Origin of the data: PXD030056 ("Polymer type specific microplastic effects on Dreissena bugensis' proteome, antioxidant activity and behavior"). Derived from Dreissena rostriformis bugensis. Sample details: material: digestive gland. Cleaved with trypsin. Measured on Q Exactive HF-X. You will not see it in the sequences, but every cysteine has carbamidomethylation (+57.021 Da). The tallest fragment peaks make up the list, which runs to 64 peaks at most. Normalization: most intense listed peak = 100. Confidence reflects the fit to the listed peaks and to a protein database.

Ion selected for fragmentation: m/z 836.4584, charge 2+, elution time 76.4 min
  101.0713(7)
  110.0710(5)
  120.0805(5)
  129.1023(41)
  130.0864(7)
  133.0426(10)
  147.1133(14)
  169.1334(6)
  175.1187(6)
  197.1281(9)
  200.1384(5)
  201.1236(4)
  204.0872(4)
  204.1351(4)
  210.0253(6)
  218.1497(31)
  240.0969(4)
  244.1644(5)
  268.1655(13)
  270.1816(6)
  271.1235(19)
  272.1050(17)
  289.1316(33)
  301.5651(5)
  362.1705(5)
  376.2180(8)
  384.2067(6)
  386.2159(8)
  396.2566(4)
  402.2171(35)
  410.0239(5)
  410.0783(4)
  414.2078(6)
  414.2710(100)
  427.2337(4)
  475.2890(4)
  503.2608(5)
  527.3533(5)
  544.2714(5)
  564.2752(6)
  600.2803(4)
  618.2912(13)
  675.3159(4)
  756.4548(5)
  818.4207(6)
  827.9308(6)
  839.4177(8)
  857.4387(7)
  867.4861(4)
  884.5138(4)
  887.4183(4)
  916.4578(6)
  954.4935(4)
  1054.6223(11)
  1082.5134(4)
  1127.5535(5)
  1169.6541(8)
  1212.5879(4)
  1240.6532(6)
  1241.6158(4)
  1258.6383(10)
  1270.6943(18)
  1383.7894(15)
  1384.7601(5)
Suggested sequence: CKITDGLQQTIPVAK 99%
Modifications: only the fixed ones; Formula: C72H126N20O23S; Theoretical neutral mass: 1670.9025 Da; Share of listed intensity explained: 77%; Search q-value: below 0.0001; From protein: Uncharacterized protein (DPMN_118122, A0A9D4JN80)
Assigned peaks: y1+ +K (147.1133), y2+ +A (218.1497), y4+ +PV (414.2710), y5+ +I (527.3533), y7+ +QT (756.4548), y8+ +Q (884.5138), y10+ +GL (1054.6223), y11+ +D (1169.6541), y12+ +T (1270.6943), y13+ +I (1383.7894), b2+ +CK (289.1316), b3+ +I (402.2171), b4+ +T (503.2608), b5+ +D (618.2912), b6+ +G (675.3159), b8+ +LQ (916.4578), b11+ +QTI (1258.6383), y1-H2O+ (129.1023), y1-NH3+ (130.0864), y2-H2O+ (200.1384), y2-NH3+ (201.1236), y8-NH3+ (867.4861), b2-H2O+ (271.1235), b2-NH3+ (272.1050), b3-H2O+ (384.2067), b5-H2O+ (600.2803), b10-H2O+ (1127.5535), b10-H2O++ (564.2752), b11-H2O+ (1240.6532), b11-NH3+ (1241.6158), a1+ (133.0426), prec-NH3++ (827.9308), int(PV-CO) (169.1334), int(PV) (197.1281), int(PVA) (268.1655), Q immonium (101.0713)